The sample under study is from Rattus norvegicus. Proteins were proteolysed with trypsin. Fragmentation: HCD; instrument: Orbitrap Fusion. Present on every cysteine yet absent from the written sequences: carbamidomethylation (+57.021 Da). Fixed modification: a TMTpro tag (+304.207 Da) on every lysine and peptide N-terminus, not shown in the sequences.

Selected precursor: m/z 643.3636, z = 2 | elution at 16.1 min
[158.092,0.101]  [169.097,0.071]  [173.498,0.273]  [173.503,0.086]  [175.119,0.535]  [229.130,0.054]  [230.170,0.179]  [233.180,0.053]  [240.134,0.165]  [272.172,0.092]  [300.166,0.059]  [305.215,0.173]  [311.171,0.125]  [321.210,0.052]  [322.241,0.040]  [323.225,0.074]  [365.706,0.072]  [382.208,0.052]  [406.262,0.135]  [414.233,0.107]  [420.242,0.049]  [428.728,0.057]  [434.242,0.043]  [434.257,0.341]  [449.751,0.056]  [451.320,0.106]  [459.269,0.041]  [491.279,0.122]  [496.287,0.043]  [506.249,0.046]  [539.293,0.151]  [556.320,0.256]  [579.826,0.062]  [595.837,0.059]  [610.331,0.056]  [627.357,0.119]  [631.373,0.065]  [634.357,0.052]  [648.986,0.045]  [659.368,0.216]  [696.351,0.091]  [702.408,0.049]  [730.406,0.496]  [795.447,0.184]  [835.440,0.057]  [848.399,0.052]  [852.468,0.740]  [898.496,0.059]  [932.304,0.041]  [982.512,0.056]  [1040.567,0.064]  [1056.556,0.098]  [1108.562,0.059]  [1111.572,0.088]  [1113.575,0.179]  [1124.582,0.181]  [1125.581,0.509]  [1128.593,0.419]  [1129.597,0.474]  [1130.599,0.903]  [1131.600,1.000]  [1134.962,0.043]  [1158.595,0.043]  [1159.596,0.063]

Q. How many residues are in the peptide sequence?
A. Residues: 11.

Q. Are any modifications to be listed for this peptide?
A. None to report.

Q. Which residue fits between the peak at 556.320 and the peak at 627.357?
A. A gap of 71.037 fits alanine (A), residue mass 71.037.

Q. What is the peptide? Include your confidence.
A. EGPAAPAAAAR
Conf.: 0.99
Also possible: none close

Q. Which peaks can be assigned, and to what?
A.
y10 852.468
y1 175.119
b5 730.406
b1 434.257
y6 556.320
b4 659.368
y9 795.447
cleaved tag 305.215
internal PAA 240.134
y6-17 539.293
a1 406.262
internal AAPA 311.171
b2 491.279
y7 627.357
y1-17 158.092
a4 631.373
b9 1040.567
b7 898.496
y3-17 300.166
y10-17 835.440
y7-17 610.331
y2-17 229.130
precursor-18^2 634.357
internal PAAAA 382.208
a5 702.408
y5 459.269

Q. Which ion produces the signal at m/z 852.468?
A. Ion: y10. m/z: 852.468. Corresponds to the last 10 residues (GPAAPAAAAR), charge 1+.